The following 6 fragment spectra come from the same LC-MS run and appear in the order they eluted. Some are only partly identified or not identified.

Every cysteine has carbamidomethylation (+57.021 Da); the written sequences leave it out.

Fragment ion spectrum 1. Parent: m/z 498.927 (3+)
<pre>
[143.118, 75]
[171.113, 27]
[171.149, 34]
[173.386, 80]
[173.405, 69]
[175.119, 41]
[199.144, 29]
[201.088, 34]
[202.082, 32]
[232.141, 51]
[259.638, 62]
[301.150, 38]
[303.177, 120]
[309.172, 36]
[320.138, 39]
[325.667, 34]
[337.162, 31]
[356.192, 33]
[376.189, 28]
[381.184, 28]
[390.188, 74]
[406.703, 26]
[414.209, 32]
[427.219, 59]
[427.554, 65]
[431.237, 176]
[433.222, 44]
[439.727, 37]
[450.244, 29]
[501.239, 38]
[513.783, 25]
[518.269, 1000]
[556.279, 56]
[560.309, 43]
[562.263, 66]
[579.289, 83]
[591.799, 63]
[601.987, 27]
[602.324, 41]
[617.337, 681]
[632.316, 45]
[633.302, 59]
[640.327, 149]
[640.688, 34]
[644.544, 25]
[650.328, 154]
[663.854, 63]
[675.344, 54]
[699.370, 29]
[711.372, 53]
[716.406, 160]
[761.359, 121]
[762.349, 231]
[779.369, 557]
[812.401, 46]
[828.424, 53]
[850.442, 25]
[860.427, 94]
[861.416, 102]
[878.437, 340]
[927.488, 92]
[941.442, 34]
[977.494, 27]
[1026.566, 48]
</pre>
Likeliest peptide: QHALEAEVVSQAGR
Estimated confidence: 99%
Other candidates: n/a
Labelled peaks:
<pre>
[143.118, 75] (unassigned)
[171.113, 27] (unassigned)
[171.149, 34] (int(VV-CO))
[173.386, 80] (unassigned)
[173.405, 69] (unassigned)
[175.119, 41] (y1)
[199.144, 29] (int(VV))
[201.088, 34] (int(EA))
[202.082, 32] (unassigned)
[232.141, 51] (y2)
[259.638, 62] (y5++)
[301.150, 38] (unassigned)
[303.177, 120] (y3)
[309.172, 36] (y6++)
[320.138, 39] (b3-NH3)
[325.667, 34] (b6++)
[337.162, 31] (b3)
[356.192, 33] (unassigned)
[376.189, 28] (unassigned)
[381.184, 28] (b7-H2O++)
[390.188, 74] (b7++)
[406.703, 26] (unassigned)
[414.209, 32] (y4-NH3)
[427.219, 59] (unassigned)
[427.554, 65] (unassigned)
[431.237, 176] (y4)
[433.222, 44] (b4-NH3)
[439.727, 37] (b8++)
[450.244, 29] (b4)
[501.239, 38] (y5-NH3)
[513.783, 25] (unassigned)
[518.269, 1000] (y5)
[556.279, 56] (unassigned)
[560.309, 43] (unassigned)
[562.263, 66] (b5-NH3)
[579.289, 83] (b5)
[591.799, 63] (unassigned)
[601.987, 27] (unassigned)
[602.324, 41] (unassigned)
[617.337, 681] (y6)
[632.316, 45] (b12++)
[633.302, 59] (b6-NH3)
[640.327, 149] (unassigned)
[640.688, 34] (unassigned)
[644.544, 25] (unassigned)
[650.328, 154] (b6)
[663.854, 63] (unassigned)
[675.344, 54] (y13-NH3++)
[699.370, 29] (unassigned)
[711.372, 53] (unassigned)
[716.406, 160] (y7)
[761.359, 121] (b7-H2O)
[762.349, 231] (b7-NH3)
[779.369, 557] (b7)
[812.401, 46] (unassigned)
[828.424, 53] (y8-NH3)
[850.442, 25] (a8)
[860.427, 94] (b8-H2O)
[861.416, 102] (b8-NH3)
[878.437, 340] (b8)
[927.488, 92] (unassigned)
[941.442, 34] (unassigned)
[977.494, 27] (unassigned)
[1026.566, 48] (unassigned)
</pre>

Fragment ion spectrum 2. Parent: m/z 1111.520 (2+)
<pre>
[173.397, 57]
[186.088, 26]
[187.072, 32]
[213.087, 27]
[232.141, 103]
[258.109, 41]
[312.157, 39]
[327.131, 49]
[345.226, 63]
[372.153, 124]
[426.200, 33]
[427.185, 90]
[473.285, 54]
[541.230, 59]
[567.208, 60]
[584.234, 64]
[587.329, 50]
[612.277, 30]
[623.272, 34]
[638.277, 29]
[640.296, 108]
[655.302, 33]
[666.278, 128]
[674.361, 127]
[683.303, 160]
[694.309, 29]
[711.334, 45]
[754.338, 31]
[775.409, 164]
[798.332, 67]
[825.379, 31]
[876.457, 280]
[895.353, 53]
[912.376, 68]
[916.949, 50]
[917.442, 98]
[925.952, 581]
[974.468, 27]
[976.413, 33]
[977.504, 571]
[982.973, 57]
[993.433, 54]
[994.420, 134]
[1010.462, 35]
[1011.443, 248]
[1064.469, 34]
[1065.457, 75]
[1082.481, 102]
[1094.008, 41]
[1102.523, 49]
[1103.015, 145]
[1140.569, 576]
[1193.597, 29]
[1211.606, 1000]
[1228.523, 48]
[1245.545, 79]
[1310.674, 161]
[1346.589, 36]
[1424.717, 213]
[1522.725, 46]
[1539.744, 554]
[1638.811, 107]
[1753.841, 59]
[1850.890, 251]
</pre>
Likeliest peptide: none found

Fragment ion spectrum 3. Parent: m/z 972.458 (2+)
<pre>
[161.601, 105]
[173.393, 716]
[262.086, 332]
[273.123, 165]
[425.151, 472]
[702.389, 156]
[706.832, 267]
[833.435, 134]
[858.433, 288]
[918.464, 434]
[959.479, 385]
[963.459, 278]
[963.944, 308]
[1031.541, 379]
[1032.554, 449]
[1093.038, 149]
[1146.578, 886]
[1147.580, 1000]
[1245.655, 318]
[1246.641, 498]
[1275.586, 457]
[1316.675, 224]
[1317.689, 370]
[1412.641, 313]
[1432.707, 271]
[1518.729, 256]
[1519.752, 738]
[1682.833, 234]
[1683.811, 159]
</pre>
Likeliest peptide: [Acetyl]-TFIQHNSDTPQSIEER
Estimated confidence: 85%
Other candidates: n/a
Labelled peaks:
<pre>
[161.601, 105] (unassigned)
[173.393, 716] (unassigned)
[262.086, 332] (unassigned)
[273.123, 165] (b2-H2O)
[425.151, 472] (unassigned)
[702.389, 156] (unassigned)
[706.832, 267] (y12++)
[833.435, 134] (unassigned)
[858.433, 288] (y7)
[918.464, 434] (unassigned)
[959.479, 385] (y8)
[963.459, 278] (precursor-H2O++)
[963.944, 308] (precursor-NH3++)
[1031.541, 379] (unassigned)
[1032.554, 449] (unassigned)
[1093.038, 149] (unassigned)
[1146.578, 886] (unassigned)
[1147.580, 1000] (unassigned)
[1245.655, 318] (unassigned)
[1246.641, 498] (unassigned)
[1275.586, 457] (y11)
[1316.675, 224] (unassigned)
[1317.689, 370] (unassigned)
[1412.641, 313] (y12)
[1432.707, 271] (unassigned)
[1518.729, 256] (unassigned)
[1519.752, 738] (unassigned)
[1682.833, 234] (unassigned)
[1683.811, 159] (unassigned)
</pre>
Further peaks fit a co-eluting peptide: M[Oxidation]NYSDAVDLSENQTLAR (2+, m/z 971.94): 262.086 = b2, 425.151 = b3, 702.389 = y6, 918.464 = y8, 1146.578 = y10, 1316.675 = y12

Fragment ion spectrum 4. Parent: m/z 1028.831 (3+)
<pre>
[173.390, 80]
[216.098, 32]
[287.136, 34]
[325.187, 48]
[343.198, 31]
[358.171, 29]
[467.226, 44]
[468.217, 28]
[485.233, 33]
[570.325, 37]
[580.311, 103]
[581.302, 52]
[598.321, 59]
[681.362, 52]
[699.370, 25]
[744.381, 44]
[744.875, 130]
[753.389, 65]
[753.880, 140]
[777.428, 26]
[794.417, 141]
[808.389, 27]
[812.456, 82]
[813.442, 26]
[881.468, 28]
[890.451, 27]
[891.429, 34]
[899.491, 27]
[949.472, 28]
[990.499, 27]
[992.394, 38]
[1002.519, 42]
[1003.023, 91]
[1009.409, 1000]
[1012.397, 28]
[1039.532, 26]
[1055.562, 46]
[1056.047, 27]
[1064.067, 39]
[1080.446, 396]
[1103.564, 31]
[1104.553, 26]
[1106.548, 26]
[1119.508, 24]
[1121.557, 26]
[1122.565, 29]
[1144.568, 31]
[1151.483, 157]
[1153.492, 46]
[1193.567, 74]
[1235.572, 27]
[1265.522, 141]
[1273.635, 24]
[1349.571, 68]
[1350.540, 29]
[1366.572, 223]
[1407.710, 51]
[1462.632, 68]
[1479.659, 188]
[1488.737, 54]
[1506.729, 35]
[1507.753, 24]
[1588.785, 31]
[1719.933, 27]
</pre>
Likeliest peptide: unassigned

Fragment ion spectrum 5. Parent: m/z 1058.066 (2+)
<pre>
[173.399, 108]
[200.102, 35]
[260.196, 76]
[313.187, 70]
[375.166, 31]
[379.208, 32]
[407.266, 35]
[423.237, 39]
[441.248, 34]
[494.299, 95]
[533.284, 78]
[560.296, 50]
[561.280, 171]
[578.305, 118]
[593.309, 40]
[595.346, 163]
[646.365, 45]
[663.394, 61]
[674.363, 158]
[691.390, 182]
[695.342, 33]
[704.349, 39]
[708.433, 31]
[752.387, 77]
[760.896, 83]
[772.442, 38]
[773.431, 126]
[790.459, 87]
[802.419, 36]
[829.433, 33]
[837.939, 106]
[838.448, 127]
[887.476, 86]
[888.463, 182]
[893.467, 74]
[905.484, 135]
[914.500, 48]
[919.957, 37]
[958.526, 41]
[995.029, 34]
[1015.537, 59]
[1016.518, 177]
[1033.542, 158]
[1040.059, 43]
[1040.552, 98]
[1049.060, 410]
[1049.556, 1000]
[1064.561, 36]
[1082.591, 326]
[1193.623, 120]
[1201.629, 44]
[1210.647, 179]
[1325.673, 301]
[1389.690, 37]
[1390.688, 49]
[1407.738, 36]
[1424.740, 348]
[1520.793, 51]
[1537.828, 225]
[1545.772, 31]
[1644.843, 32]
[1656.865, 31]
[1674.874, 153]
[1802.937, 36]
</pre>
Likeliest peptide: unknown

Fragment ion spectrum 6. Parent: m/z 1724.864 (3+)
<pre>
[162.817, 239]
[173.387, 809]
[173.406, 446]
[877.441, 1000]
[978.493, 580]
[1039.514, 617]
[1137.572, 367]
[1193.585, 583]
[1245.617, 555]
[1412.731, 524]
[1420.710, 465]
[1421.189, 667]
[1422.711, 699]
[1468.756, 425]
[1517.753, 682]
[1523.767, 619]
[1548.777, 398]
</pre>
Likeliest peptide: unassigned

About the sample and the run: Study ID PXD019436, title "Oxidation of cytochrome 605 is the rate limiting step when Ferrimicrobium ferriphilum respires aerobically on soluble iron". The biological material was derived from Ferrimicrobium acidiphilum DSM 19497. Enzyme used for proteolysis: trypsin. Spectra from Orbitrap Fusion, fragmentation method HCD.